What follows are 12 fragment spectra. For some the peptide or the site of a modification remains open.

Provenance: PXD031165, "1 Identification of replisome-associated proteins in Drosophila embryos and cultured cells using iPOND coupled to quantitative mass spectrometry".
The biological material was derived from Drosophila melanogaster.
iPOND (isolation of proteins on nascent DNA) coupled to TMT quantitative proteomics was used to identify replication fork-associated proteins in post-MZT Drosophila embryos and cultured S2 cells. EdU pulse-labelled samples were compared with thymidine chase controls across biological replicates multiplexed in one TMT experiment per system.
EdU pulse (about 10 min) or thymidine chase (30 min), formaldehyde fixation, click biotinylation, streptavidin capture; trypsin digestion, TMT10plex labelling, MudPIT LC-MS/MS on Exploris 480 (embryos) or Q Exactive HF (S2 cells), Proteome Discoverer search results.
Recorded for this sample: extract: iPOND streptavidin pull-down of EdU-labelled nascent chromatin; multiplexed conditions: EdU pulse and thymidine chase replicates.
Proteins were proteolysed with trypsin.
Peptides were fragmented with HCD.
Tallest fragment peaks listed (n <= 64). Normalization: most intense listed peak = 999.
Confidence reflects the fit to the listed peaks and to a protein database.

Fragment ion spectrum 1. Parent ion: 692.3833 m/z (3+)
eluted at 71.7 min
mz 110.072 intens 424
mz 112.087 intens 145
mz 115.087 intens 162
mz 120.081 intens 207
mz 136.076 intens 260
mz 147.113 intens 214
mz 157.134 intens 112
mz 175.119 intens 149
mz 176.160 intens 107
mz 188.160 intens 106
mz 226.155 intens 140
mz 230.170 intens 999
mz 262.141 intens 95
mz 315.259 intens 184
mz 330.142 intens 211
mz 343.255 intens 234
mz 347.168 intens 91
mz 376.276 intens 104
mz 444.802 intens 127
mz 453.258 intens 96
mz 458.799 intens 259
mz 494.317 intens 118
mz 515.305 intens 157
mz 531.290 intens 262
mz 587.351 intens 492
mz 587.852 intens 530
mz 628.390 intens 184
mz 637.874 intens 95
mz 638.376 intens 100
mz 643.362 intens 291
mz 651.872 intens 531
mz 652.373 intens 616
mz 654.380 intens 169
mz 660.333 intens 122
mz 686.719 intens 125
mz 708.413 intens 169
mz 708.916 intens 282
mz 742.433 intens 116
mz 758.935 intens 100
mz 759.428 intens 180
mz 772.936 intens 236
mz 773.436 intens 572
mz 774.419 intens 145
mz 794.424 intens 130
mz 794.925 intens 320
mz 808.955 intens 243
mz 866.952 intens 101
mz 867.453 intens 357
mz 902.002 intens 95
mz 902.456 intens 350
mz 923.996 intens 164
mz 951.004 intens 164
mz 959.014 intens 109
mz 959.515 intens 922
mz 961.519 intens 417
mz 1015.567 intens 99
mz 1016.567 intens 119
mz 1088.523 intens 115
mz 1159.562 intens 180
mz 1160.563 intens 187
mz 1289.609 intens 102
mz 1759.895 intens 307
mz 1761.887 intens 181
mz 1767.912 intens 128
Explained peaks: 230.170 whole tag; 652.373 b8(2+) isotope; 651.872 b8(2+); 587.852 b7(2+) isotope; 587.351 b7(2+); 902.456 y8; 643.362 b8-17(2+); 708.916 b9(2+) isotope; 531.290 y5; 458.799 b4(2+); 772.936 b10(2+); 343.255 b1; 330.142 y3-17; 1160.563 y11 isotope; 315.259 a1; 1159.562 y11; 708.413 b9(2+); 112.087 Imm-R-17; 660.333 y6; 494.317 b5(2+); 1088.523 y10; 866.952 y14(2+); 347.168 y3
Likeliest peptide: [+229.1629]-ISK[+229.1629]EAADELEALRGD, probability 99%
Chemical formula: C83[13C]8H153N21[15N]2O31; Calculated mass: 2074.1312 Da; Cleavages seen: 8 of 14; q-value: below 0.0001; Observed mass: 2074.128 Da; Order not shown by the fragments: S2-E4, A6-D7, A11-L12, R13-D15

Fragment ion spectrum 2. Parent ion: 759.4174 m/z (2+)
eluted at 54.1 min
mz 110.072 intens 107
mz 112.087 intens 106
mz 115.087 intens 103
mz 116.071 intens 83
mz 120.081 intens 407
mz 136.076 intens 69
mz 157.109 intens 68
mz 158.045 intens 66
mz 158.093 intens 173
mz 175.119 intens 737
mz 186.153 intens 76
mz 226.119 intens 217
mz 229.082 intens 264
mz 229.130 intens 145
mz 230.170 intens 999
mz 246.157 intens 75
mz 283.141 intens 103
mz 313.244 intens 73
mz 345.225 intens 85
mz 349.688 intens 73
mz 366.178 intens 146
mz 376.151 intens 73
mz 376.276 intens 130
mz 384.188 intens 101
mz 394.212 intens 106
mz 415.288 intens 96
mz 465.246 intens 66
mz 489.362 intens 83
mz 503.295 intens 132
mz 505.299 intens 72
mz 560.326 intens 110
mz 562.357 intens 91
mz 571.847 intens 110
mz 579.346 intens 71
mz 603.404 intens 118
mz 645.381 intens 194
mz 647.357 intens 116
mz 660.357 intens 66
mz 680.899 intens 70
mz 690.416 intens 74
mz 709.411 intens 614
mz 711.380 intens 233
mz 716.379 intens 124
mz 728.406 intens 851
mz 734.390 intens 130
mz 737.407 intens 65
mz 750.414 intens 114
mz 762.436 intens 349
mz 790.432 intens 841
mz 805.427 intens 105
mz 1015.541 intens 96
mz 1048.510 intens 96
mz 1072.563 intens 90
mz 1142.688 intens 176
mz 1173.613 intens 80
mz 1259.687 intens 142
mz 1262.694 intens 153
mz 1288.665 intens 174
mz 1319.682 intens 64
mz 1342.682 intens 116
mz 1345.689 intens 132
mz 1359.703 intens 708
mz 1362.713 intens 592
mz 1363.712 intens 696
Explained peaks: 230.170 whole tag; 728.406 y7; 790.432 b5; 175.119 y1; 120.081 Imm-F; 762.436 a5; 711.380 y7-17; 158.093 y1-17; 229.130 y2-17; 750.414 p-18(2+); 112.087 Imm-R-17; 283.141 internal PQG; 384.188 internal TPQG; 345.225 y3; 1173.613 b9; 246.157 y2; 157.109 y1-18
Likeliest peptide: [+229.1629]-GFLENTPQGVAR, probability 85% / [+229.1629]-GFLENPTQGVAR, probability 5%
These differ by one swap of neighbours.
Chemical formula: C64[13C]4H109N18[15N]O20; Calculated mass: 1516.8201 Da; Cleavages seen: 4 of 11; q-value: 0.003; Observed mass: 1516.820 Da; Order not shown by the fragments: G1-N5, T6-G9

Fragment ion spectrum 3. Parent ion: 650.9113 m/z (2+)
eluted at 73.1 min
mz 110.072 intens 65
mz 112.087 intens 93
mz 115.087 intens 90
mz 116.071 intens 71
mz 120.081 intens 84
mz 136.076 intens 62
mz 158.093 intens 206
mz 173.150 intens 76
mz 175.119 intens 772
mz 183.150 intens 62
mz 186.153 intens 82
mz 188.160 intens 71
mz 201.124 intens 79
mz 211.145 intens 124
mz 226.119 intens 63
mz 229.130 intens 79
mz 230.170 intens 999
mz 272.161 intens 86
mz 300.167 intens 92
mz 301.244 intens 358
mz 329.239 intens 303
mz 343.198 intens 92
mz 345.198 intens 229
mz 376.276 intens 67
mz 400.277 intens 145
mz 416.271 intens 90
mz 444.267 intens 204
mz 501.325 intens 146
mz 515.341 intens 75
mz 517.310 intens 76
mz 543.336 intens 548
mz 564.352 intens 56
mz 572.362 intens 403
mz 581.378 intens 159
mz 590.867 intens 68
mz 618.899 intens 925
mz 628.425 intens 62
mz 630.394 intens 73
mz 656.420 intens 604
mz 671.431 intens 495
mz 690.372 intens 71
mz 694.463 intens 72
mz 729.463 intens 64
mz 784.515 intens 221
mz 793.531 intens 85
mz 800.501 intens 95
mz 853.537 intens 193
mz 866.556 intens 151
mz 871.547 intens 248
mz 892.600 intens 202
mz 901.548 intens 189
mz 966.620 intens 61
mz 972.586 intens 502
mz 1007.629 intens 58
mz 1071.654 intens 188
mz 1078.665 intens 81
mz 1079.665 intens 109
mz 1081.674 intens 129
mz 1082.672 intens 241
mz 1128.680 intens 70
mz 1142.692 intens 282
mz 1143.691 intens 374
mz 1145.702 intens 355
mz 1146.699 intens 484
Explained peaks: 230.170 whole tag; 175.119 y1; 972.586 y10; 671.431 b5; 572.362 b4; 301.244 a1; 329.239 b1; 871.547 b7; 784.515 b6; 158.093 y1-17; 853.537 b7-18; 901.548 y9; 501.325 b3; 400.277 b2; 800.501 y8; 112.087 Imm-R-17; 300.167 y3-17; 343.198 internal ATAV; 272.161 internal TAV; 229.130 y2-17; 517.310 y5; 630.394 y6; 729.463 y7; 966.620 b8-18
Likeliest peptide: [+229.1629]-VATAVLSIAAR, probability 99%
Chemical formula: C55[13C]4H106N15[15N]O16; Calculated mass: 1299.8077 Da; Cleavages seen: 8 of 10; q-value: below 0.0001; Observed mass: 1299.808 Da; Order not shown by the fragments: I8-A10

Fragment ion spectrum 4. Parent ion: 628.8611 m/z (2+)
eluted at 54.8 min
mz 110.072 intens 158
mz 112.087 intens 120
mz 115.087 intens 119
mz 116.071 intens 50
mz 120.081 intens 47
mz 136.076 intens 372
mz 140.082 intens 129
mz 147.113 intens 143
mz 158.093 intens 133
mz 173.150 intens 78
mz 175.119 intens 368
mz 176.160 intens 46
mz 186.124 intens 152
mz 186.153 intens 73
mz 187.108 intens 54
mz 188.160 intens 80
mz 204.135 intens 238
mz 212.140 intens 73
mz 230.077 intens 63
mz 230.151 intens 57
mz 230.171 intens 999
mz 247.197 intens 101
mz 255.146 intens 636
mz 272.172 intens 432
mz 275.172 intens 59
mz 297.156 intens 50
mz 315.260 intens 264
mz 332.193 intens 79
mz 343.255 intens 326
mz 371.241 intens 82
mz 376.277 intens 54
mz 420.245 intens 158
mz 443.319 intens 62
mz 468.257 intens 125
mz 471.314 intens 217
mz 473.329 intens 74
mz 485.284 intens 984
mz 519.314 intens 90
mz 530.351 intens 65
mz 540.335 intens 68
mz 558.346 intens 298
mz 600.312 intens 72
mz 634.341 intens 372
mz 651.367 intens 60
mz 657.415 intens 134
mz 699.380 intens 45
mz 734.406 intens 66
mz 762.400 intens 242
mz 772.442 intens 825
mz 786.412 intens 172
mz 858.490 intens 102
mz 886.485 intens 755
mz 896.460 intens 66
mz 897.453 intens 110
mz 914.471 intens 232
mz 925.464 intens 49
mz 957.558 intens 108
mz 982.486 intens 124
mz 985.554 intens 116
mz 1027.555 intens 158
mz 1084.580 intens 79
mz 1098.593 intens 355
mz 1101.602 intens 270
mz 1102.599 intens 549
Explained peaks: 230.171 whole tag; 485.284 y4; 772.442 b5; 886.485 b6; 255.146 y2-17; 272.172 y2; 175.119 y1; 343.255 b1; 558.346 b3; 315.260 a1; 914.471 y8; 471.314 b2; 786.412 y7; 657.415 b4; 158.093 y1-17; 468.257 y4-17; 112.087 Imm-R-17; 985.554 b7; 897.453 y8-17; 957.558 a7; 858.490 a6; 371.241 y3; 600.312 y5; 540.335 b3-18; 896.460 y8-18; 530.351 a3; 230.077 internal DN; 443.319 a2; 187.108 internal SV; 699.380 y6
Likeliest peptide: [+229.1629]-LQSVDNVPR, probability 99%
Chemical formula: C51[13C]4H94N15[15N]O17; Calculated mass: 1255.7087 Da; Cleavages seen: 8 of 8; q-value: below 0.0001; Observed mass: 1255.708 Da; Order not shown by the fragments: none

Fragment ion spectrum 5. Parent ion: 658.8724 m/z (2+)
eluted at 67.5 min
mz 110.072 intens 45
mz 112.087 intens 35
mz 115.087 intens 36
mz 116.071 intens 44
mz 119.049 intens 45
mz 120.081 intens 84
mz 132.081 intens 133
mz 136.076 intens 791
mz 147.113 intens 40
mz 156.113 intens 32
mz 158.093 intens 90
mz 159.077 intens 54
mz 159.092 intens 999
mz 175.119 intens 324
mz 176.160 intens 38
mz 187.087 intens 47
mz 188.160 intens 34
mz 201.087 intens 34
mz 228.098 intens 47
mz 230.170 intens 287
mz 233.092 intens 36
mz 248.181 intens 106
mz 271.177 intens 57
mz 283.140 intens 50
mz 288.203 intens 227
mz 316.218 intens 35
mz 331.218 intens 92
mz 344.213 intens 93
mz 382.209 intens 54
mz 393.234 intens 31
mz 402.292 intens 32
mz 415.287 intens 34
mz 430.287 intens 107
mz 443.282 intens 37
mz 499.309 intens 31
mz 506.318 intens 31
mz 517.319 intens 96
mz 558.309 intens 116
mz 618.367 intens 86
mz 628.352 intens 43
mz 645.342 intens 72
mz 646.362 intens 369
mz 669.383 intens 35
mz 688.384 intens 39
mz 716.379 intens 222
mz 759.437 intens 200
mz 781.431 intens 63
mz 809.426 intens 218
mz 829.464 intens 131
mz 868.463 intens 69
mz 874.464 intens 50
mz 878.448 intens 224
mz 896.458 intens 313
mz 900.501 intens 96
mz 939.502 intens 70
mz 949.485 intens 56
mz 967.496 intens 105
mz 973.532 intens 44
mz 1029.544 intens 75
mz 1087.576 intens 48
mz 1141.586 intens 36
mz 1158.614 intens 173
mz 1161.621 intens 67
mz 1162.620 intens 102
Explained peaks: 175.119 y1; 230.170 whole tag; 288.203 y2; 716.379 b5; 759.437 y7; 829.464 b6; 558.309 b3; 900.501 b7; 344.213 b1; 158.093 y1-17; 1029.544 b8; 645.342 b4; 271.177 y2-17; 874.464 y8; 973.532 y9; 688.384 a5; 443.282 b2; 316.218 a1; 112.087 Imm-R-17; 415.287 a2
Likeliest peptide: [+229.1629]-NVDSALAELR, probability 99%
Chemical formula: C53[13C]4H98N15[15N]O19; Calculated mass: 1315.7299 Da; Cleavages seen: 9 of 9; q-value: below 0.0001; Observed mass: 1315.730 Da; Order not shown by the fragments: none

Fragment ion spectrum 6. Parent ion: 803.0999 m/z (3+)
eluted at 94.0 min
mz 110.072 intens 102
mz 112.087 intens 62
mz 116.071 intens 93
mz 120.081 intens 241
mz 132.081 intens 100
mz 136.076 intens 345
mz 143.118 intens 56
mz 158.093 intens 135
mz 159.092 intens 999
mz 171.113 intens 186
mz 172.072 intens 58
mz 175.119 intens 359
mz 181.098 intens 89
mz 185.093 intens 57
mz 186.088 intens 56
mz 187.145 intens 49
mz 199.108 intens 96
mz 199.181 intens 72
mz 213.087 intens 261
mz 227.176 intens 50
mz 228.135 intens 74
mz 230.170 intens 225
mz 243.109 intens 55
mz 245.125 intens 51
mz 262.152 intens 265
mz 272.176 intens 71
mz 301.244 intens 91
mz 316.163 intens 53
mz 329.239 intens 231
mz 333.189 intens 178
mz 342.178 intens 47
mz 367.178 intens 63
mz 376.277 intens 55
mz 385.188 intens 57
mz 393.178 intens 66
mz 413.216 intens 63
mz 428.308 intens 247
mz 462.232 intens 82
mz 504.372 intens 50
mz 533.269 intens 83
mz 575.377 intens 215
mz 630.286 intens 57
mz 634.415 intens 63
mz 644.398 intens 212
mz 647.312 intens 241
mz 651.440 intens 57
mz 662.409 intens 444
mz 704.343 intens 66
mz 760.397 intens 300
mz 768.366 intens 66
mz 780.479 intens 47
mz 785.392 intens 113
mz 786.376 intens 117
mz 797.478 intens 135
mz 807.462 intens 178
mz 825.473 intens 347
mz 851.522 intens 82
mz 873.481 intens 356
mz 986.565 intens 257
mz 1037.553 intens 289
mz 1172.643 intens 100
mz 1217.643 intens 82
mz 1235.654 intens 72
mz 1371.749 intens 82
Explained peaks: 159.092 Imm-W; 662.409 b4; 175.119 y1; 873.481 y8; 825.473 b5; 136.076 Imm-Y; 760.397 y7; 1037.553 b7; 213.087 internal PD; 986.565 y9; 428.308 b2; 647.312 y6; 120.081 Imm-F; 329.239 b1; 230.170 whole tag; 575.377 b3; 644.398 b4-18; 171.113 internal PT-28; 807.462 b5-18; 333.189 y3; 797.478 a5; 158.093 y1-17; 1172.643 y10; 199.108 internal PT; 301.244 a1; 181.098 internal PT-18; 533.269 y5; 462.232 y4; 1217.643 b9-18; 228.135 internal LN; 199.181 internal LL-28; 1235.654 b9; 634.415 a4; 367.178 internal PTW-18; 112.087 Imm-R-17; 385.188 internal PTW; 630.286 y6-17; 185.093 internal PD-28; 186.088 internal NA; 316.163 y3-17; 227.176 internal LL
Likeliest peptide: [+229.1629]-VVFSYPDPTWLLLNAEGTR, probability 99%
Chemical formula: C110[13C]4H172N25[15N]O31; Calculated mass: 2406.2786 Da; Cleavages seen: 15 of 18; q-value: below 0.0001; Observed mass: 2406.278 Da; Order not shown by the fragments: P6-D7, P8-T9, G17-T18

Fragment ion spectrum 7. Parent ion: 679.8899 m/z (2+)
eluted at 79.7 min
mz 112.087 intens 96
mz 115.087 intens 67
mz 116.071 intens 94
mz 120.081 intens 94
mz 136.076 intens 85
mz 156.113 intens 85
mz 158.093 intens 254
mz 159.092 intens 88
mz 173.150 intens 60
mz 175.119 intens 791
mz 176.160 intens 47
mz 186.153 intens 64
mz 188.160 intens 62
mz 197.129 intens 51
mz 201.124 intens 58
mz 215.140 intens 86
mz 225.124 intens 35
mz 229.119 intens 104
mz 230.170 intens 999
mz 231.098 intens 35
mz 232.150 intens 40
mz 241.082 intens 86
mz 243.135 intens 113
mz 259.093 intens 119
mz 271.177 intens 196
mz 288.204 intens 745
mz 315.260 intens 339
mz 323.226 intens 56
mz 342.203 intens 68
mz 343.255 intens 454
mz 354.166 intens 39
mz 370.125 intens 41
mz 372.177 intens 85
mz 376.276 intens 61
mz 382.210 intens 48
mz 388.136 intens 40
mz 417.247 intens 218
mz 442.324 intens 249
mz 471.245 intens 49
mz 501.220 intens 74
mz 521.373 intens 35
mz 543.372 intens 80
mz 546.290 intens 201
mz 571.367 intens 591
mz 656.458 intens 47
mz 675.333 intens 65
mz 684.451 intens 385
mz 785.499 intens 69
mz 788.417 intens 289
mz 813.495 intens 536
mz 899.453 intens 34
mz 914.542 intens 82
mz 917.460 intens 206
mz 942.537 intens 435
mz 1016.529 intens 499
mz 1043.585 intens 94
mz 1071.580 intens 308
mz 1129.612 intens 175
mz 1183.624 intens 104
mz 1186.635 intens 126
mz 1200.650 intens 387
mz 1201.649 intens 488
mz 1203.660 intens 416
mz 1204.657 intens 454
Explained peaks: 230.170 whole tag; 175.119 y1; 288.204 y2; 571.367 b3; 813.495 b5; 1016.529 y8; 343.255 b1; 942.537 b6; 684.451 b4; 315.260 a1; 1071.580 b7; 788.417 y6; 158.093 y1-17; 442.324 b2; 417.247 y3; 917.460 y7; 546.290 y4; 271.177 y2-17; 259.093 internal EE; 243.135 internal EL; 229.119 internal VE; 112.087 Imm-R-17; 1043.585 a7; 215.140 internal EL-28; 241.082 internal EE-18; 372.177 internal ELE; 914.542 a6; 543.372 a3; 501.220 internal ELEE; 785.499 a5; 342.203 internal VEL; 675.333 y5; 201.124 internal VE-28; 471.245 internal VELE; 656.458 a4; 370.125 internal EEE-18; 388.136 internal EEE; 354.166 internal ELE-18; 225.124 internal EL-18; 231.098 internal EE-28; 899.453 y7-18
Likeliest peptide: [+229.1629]-IVELEEELR, probability 99%
Chemical formula: C57[13C]4H104N13[15N]O20; Calculated mass: 1357.7656 Da; Cleavages seen: 8 of 8; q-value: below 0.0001; Observed mass: 1357.765 Da; Order not shown by the fragments: none

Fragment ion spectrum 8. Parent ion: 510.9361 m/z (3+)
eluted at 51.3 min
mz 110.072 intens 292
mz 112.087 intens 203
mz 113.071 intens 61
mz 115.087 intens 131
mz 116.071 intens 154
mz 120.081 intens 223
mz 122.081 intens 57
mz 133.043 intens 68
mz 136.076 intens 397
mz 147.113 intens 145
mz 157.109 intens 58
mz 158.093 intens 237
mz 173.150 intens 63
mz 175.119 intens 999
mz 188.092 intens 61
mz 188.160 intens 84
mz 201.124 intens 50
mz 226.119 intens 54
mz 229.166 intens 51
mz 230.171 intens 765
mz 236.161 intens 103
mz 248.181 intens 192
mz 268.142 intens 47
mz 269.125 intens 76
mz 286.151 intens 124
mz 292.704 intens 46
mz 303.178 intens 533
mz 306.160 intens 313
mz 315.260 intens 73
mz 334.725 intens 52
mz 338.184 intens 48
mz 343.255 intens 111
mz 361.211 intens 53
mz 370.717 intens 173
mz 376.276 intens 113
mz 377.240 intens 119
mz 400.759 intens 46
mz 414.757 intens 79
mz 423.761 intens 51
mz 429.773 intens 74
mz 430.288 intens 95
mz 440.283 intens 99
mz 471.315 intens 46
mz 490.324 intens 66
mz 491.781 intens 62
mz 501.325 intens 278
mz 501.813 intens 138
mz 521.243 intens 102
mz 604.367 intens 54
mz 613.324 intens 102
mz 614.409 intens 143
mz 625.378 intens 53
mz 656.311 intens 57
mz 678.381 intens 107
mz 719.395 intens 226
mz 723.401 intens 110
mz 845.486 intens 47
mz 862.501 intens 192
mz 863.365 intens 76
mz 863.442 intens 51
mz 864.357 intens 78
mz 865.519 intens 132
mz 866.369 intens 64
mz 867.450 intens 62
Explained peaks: 175.119 y1; 230.171 whole tag; 306.160 y2; 158.093 y1-17; 112.087 Imm-R-17; 370.717 b5(2+); 723.401 b5-17; 613.324 b9(2+); 440.283 b2-17; 491.781 b7(2+); 157.109 y1-18
Likeliest peptide: [+229.1629]-ARPADIEQDMR, probability 90%
Chemical formula: C60[13C]4H108N19[15N]O21S; Calculated mass: 1529.7823 Da; Cleavages seen: 4 of 10; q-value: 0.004; Observed mass: 1529.786 Da; Order not shown by the fragments: A1-D5, I6-E7, Q8-D9

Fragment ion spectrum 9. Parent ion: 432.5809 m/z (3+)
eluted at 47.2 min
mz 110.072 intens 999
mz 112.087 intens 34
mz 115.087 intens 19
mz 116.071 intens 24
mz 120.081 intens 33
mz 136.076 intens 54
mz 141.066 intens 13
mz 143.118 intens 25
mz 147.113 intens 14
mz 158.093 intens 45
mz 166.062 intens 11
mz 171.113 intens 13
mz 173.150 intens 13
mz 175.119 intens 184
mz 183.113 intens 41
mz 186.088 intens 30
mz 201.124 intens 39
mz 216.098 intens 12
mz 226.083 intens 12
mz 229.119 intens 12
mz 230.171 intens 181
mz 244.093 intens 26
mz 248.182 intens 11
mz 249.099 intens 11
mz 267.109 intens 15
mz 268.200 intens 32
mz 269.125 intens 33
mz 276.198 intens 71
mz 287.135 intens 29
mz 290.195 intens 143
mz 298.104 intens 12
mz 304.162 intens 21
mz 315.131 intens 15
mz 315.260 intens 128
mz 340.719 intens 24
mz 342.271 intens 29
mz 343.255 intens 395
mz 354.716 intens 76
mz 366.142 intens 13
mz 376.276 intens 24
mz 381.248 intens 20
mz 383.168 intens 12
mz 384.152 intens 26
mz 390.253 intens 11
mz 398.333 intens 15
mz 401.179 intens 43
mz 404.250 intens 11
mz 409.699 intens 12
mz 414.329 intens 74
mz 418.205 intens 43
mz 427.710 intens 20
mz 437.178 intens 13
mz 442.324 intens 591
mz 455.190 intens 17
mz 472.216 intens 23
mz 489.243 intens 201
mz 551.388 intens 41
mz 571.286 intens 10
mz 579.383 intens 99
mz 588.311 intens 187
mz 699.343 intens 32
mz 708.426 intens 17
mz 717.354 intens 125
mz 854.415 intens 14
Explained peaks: 110.072 Imm-H; 442.324 b2; 343.255 b1; 489.243 y4; 588.311 y5; 175.119 y1; 230.171 whole tag; 290.195 b3(2+); 315.260 a1; 717.354 y6; 579.383 b3; 354.716 b4(2+); 414.329 a2; 158.093 y1-17; 401.179 y3-17; 418.205 y3; 551.388 a3; 201.124 internal EV-28; 112.087 Imm-R-17; 699.343 y6-18; 186.088 internal AN; 287.135 y2-17; 244.093 internal NE; 143.118 internal VA-28; 472.216 y4-17; 304.162 y2; 427.710 y7(2+); 708.426 b4; 315.131 internal ANE; 267.109 internal HE; 854.415 y7; 171.113 internal VA; 216.098 internal NE-28; 229.119 internal EV; 226.083 internal NE-18; 249.099 internal HE-18; 404.250 b5(2+); 571.286 y5-17
Likeliest peptide: [+229.1629]-IVHEVANER, probability 99%
Chemical formula: C53[13C]4H95N16[15N]O17; Calculated mass: 1294.7196 Da; Cleavages seen: 8 of 8; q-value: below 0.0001; Observed mass: 1294.721 Da; Order not shown by the fragments: none

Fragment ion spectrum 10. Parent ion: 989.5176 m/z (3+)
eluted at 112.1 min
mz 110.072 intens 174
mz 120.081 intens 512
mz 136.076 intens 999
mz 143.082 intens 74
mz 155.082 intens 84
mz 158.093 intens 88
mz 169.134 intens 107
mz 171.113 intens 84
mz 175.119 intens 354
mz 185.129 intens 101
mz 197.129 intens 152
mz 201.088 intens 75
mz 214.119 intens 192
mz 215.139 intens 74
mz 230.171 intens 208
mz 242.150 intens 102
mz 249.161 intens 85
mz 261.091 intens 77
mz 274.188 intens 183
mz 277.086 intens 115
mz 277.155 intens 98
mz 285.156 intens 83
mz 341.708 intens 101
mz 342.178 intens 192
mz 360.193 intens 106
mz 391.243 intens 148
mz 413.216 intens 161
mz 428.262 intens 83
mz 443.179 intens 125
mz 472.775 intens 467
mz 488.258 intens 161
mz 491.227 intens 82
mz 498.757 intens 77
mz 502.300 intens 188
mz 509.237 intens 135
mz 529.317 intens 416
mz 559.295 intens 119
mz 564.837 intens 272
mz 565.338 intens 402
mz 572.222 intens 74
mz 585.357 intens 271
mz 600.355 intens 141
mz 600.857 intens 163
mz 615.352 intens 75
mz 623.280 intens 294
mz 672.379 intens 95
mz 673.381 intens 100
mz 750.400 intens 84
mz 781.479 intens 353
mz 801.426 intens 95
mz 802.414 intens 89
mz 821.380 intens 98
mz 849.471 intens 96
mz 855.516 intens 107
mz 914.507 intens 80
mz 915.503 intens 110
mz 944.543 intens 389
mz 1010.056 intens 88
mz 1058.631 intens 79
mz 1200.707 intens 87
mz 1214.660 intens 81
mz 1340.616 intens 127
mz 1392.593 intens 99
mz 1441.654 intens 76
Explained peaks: 120.081 Imm-F; 529.317 b3; 175.119 y1; 230.171 whole tag; 600.355 b4; 855.516 b7; 158.093 y1-17
Likeliest peptide: [+229.1629]-EVAAAIAFLASDEASFSTGVSLPVDGGR, probability 60% / [+229.1629]-VNFVHPEEMYLFVESIRPFEVR, probability 5%
More than one peptide fits the precursor and some of the fragments.
Observed mass: 2965.531 Da

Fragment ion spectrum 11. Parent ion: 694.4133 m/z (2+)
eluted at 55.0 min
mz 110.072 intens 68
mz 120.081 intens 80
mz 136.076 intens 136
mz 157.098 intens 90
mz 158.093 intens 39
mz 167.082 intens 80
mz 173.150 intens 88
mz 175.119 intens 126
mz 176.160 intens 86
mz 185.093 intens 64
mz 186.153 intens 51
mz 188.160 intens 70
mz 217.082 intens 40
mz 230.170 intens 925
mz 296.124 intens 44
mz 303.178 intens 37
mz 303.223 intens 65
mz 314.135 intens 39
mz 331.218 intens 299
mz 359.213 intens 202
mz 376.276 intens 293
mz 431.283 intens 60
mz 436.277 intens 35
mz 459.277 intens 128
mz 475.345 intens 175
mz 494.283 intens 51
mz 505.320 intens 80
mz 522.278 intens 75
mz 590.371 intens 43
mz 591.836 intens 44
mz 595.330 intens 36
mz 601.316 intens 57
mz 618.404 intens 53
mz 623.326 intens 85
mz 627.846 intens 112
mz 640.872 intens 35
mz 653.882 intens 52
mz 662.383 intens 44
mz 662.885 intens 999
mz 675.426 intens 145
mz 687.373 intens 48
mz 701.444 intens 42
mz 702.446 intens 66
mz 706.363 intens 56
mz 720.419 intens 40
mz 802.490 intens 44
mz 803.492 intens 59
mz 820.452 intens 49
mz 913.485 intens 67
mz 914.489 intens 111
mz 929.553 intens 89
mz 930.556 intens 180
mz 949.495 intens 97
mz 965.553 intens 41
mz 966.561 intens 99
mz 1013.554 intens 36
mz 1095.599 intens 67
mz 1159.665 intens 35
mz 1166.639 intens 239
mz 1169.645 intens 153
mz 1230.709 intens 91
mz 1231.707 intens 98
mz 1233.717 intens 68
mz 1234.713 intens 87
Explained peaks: 230.170 whole tag; 331.218 b1; 376.276 y1; 475.345 y2; 459.277 b2; 929.553 y6; 913.485 b6; 303.223 a1; 431.283 a2; 590.371 y3
Likeliest peptide: [+229.1629]-TQPLEDVK[+229.1629], probability 98%
Chemical formula: C56[13C]8H108N12[15N]2O19; Calculated mass: 1386.8124 Da; Cleavages seen: 5 of 7; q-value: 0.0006; Observed mass: 1386.812 Da; Order not shown by the fragments: P3-E5

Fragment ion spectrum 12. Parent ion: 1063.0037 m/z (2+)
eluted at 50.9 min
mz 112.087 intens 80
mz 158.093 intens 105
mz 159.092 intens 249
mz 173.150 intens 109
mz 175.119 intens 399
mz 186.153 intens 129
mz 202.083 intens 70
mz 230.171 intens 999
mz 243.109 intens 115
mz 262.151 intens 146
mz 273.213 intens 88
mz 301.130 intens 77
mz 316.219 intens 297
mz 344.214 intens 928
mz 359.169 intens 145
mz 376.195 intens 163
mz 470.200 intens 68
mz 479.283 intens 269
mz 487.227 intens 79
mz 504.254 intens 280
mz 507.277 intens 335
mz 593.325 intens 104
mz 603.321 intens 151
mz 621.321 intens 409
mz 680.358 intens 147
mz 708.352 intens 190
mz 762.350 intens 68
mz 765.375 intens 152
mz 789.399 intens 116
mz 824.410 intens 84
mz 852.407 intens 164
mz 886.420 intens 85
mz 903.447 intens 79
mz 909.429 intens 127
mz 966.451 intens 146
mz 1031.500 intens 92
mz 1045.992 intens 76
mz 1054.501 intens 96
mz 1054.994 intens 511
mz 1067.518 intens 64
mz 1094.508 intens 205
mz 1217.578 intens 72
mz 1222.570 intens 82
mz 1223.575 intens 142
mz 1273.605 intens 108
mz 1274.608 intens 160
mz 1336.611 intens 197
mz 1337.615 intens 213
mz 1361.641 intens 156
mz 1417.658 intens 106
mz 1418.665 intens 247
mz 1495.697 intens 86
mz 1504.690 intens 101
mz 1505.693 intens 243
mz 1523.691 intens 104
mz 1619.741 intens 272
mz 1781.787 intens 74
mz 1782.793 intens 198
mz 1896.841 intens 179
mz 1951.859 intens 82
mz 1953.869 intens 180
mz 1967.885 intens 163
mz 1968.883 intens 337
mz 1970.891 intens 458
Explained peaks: 230.171 whole tag; 344.214 b1; 621.321 b3; 175.119 y1; 507.277 b2; 316.219 a1; 504.254 y4; 479.283 a2; 159.092 Imm-W; 1337.615 b11 isotope; 1094.508 b9; 1336.611 b11; 708.352 b4; 852.407 b6; 376.195 y3; 1274.608 y11 isotope; 765.375 b5; 603.321 y5; 680.358 a4; 966.451 b8; 262.151 y2; 359.169 y3-17; 909.429 b7; 789.399 y6; 243.109 internal QN; 1273.605 y11; 1417.658 y13; 158.093 y1-17; 593.325 a3; 1504.690 y14; 1054.501 p-17(2+); 1031.500 y8; 886.420 y7-17; 824.410 a6; 1222.570 b10; 112.087 Imm-R-17; 487.227 y4-17; 903.447 y7; 301.130 internal NW; 1781.787 y16; 202.083 internal NS
Likeliest peptide: [+229.1629]-NYNSGSGGQQNWVQNSR, probability 99%
Chemical formula: C85[13C]4H134N29[15N]O31; Calculated mass: 2123.9936 Da; Cleavages seen: 16 of 16; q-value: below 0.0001; Observed mass: 2123.993 Da; Order not shown by the fragments: none